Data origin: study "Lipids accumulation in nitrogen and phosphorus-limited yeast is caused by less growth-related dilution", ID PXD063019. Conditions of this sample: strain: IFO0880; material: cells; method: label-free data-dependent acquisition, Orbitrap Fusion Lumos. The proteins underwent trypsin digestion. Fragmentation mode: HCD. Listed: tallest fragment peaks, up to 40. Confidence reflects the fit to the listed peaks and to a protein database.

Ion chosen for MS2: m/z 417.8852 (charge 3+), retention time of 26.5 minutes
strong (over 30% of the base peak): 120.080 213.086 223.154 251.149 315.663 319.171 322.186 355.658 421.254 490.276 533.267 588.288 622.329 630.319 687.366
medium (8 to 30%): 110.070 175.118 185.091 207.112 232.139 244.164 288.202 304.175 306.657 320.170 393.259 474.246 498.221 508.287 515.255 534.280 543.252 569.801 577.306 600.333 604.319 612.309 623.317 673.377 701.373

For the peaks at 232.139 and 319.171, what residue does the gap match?
Subtraction gives 87.032, which matches the residue mass of serine (S) (87.032).

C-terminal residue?
Arginine, R.

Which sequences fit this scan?
HIAVSNPDVSGR - secure, 99%

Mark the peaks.
315.663 = y6++, 533.267 = y5, 630.319 = y6, 319.171 = y3, 251.149 = b2, 213.086 = PD internal, 421.254 = b4, 322.186 = b3, 223.154 = a2, 622.329 = b6, 490.276 = b5-H2O, 110.070 = H immonium, 304.175 = b3-H2O, 604.319 = b6-H2O, 612.309 = y6-H2O, 508.287 = b5, 175.118 = y1, 515.255 = y5-H2O, 306.657 = y6-H2O++, 185.091 = PD-CO internal, 232.139 = y2, 701.373 = b7-H2O, 393.259 = a4

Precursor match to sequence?
The calculated m/z is 417.8862, so the error is -2.4 ppm.

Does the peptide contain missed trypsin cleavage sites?
It has none.

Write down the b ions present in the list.
b2, b3, b4, b5 and b6.